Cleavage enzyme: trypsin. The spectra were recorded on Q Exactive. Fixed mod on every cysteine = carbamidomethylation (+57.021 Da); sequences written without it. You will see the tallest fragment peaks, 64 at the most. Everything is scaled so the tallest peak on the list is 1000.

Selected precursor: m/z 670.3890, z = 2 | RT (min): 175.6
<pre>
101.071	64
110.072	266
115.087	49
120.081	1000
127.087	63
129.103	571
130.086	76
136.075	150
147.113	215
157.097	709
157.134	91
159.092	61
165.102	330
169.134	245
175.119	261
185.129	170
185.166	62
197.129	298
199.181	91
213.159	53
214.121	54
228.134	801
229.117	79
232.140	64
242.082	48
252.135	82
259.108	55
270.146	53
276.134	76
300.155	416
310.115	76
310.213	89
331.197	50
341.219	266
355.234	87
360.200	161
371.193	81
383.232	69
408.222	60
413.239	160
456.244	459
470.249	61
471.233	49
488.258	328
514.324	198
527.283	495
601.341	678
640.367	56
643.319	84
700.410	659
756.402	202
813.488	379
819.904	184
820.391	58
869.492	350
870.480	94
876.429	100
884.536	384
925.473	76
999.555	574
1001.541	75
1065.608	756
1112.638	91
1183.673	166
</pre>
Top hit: [+43.0058]-LALDALVIQQGR
Assignment confidence: strong
Also possible: none in contention
Formula: C58H102N18O18 | Error: +1.1 ppm | Neutral mass: 1338.763 Da
Peak identities: 228.134 (b2) | 157.097 (b1) | 601.341 (y5) | 700.410 (y6) | 999.555 (y9) | 129.103 (a1) | 527.283 (b5) | 456.244 (b4) | 300.155 (internal ALD) | 884.536 (y8) | 813.488 (y7) | 488.258 (y4) | 341.219 (b3) | 175.119 (y1) | 185.129 (internal AL) | 1183.673 (y11) | 360.200 (y3) | 413.239 (internal LDAL) | 157.134 (internal AL-CO) | 1112.638 (y10) | 371.193 (internal ALDA) | 229.117 (internal LD) | 232.140 (y2) | 101.071 (immonium Q) | 185.166 (internal LV-CO) | 470.249 (y4-H2O) | 640.367 (b6) | 213.159 (internal LV) | 471.233 (y4-NH3)